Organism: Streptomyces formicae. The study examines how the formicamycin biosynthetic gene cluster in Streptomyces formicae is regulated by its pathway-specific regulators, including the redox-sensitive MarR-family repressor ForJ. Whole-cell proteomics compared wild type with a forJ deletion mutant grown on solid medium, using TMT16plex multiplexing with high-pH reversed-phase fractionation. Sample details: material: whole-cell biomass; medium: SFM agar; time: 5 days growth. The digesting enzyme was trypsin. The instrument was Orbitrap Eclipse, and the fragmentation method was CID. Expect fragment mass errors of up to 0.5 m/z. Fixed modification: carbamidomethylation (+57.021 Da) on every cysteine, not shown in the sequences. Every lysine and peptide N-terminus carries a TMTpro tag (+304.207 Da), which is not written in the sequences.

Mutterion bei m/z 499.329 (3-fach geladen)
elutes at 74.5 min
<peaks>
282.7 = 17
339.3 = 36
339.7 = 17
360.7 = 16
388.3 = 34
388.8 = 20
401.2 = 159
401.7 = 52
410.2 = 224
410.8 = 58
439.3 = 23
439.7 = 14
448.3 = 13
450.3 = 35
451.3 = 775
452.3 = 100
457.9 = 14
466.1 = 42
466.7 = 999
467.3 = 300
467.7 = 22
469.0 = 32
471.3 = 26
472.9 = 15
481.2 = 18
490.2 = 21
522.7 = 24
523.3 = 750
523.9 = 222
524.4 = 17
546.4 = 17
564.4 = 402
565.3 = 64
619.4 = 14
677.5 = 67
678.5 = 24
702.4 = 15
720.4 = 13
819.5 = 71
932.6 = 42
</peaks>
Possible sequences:
#1 QSVTVLLK (0.99)
Modified residues: only the fixed ones
Chemical formula: C56[13C]14H124N12[15N]4O18
Monoisotopic mass: 1494.9631 Da
Matched intensity: 78%
Bonds covered: 5 of 7
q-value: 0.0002
Protein: DNA-directed RNA polymerase subunit beta (rpoB, A0A291QE99)
Order taken from the database: Q1-V3
Peak labels: y1 at 451.3; y2 at 564.4; y3 at 677.5; y3^2+ at 339.3; y5^2+ at 439.3; b3 at 619.4; b4 at 720.4; b5 at 819.5; b5^2+ at 410.2; b6 at 932.6; b6^2+ at 466.7; b7^2+ at 523.3; b5-H2O^2+ at 401.2; y1 isotope at 452.3; y2 isotope at 565.3; y3 isotope at 678.5